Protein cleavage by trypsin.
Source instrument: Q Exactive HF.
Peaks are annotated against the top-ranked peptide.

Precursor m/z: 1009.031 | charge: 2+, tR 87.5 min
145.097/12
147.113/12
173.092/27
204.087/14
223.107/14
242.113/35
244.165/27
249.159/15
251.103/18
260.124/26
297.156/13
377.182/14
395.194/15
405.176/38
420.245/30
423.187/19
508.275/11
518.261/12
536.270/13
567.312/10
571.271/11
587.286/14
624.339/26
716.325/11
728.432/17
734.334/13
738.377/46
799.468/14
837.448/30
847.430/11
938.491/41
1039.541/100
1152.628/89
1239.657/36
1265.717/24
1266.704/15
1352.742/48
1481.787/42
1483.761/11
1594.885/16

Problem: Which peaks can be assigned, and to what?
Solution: y1 +K = 147.11, y4 +SSV = 420.25, y5 +F = 567.31, y6 +G = 624.34, y7 +N = 738.38, y8 +V = 837.45, y9 +T = 938.49, y10 +T = 1039.54, y11 +I = 1152.63, y12 +L = 1265.72, y13 +S = 1352.74, y14 +E = 1481.79, y15 +I = 1594.89, b2 +TA = 173.09, b3 +S = 260.12, b4 +Y = 423.19, b5 +I = 536.27, b3-H2O = 242.11, b4-H2O = 405.18, b5-H2O = 518.26, b7-H2O = 734.33, a2 = 145.10, a4 = 395.19, a5 = 508.28, SY-CO internal = 223.11, SY internal = 251.10

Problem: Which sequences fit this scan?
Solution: TASYIESLITTVNGFSSVK (0.99)

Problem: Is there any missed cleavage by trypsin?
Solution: The peptide contains none.

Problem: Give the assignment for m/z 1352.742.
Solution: That's y13 at m/z 1352.742, in other words the last 13 residues (SLITTVNGFSSVK), charge 1+.

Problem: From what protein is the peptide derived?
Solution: Fibrinogen C-terminal domain-containing protein (DPMN_084409, A0A9D3YBR1), residues 103 to 121.